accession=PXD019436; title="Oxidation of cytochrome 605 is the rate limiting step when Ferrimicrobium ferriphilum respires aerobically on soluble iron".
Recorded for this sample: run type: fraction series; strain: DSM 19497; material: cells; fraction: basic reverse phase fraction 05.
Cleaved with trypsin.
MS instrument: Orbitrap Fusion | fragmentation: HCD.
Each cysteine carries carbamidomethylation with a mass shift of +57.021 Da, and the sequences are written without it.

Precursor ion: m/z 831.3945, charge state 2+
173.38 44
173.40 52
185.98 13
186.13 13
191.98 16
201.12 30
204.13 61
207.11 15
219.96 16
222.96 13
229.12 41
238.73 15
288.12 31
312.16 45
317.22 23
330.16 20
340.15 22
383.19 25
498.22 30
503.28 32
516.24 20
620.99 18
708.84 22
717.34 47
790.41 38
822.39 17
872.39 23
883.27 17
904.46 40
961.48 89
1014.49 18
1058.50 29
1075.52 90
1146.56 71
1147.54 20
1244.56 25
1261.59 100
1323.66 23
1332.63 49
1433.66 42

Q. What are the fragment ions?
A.
- y2 +GK, 204.13
- y3 +I, 317.22
- y5 +DA, 503.28
- y8 +GMV, 790.41
- y9 +N, 904.46
- y10 +G, 961.48
- y11 +N, 1075.52
- y12 +A, 1146.56
- y13 +D, 1261.59
- y14 +A, 1332.63
- y15 +T, 1433.66
- y15++, 717.34
- b2 +EV, 229.12
- b5 +TAD, 516.24
- y2-H2O, 186.13
- y11-NH3, 1058.50
- y13-NH3, 1244.56
- b3-H2O, 312.16
- b4-H2O, 383.19
- b5-H2O, 498.22
- a2, 201.12
- parent-H2O++, 822.39
- internal TAD, 288.12

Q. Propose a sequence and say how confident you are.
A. EVTADANGNGMVDAIGK 99%

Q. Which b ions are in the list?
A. b2 and b5.